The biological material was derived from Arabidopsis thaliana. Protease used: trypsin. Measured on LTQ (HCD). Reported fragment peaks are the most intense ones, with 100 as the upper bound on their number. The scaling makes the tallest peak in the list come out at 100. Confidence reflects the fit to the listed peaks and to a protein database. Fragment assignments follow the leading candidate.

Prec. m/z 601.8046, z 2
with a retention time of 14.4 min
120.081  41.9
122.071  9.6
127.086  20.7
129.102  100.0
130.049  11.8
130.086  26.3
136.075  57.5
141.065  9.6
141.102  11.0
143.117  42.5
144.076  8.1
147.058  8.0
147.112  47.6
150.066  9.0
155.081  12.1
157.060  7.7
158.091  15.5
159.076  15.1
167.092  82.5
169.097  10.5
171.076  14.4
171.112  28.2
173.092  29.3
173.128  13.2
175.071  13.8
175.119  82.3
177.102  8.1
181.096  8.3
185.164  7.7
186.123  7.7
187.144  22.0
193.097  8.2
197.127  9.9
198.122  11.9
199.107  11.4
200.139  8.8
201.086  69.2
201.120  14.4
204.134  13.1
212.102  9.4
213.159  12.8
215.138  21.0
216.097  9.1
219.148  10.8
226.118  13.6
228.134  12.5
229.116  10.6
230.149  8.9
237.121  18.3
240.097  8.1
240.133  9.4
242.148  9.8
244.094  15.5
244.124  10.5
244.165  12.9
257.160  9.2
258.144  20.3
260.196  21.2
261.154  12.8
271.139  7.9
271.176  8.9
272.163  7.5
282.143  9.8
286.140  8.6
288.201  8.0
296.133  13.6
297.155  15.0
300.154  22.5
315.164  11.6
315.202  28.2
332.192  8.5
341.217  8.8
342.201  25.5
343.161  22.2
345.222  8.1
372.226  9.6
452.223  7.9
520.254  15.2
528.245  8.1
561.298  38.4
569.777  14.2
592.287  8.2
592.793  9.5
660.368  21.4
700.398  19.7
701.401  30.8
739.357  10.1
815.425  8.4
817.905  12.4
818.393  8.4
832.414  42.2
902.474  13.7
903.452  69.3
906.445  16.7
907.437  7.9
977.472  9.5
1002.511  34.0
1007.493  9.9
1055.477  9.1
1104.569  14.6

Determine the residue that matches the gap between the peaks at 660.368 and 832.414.
Taking the difference yields 172.046, in agreement with aspartate (D) with carbamidomethylation, residue mass 172.048.

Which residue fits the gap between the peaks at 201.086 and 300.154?
It works out to 99.068, which fits valine (V) (residue mass 99.068).

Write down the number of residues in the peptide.
Residues: 11.

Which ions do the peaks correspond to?
158.091: y1-NH3 | 173.092: a2 | 175.119: y1 | 201.086: b2 | 257.160: y2-NH3 | 272.163: a3 | 282.143: b3-H2O | 300.154: b3 | 343.161: int. VAD[+57.0215] | 345.222: y3 | 561.298: y5 | 592.793: p-H2O(2+) | 660.368: y6 | 832.414: y7 | 903.452: y8 | 1002.511: y9

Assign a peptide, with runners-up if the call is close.
AEVAD[+57.0215]VSEAVR
Certainty: very likely, 90%

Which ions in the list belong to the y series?
y1, y3, y5, y6, y7, y8 and y9.

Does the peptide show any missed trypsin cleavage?
The peptide contains none.

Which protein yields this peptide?
Plastidial pyruvate kinase 1, chloroplastic (PKP1, Q9LIK0), residues 417 to 427; it is shared, with other genes numbering 3.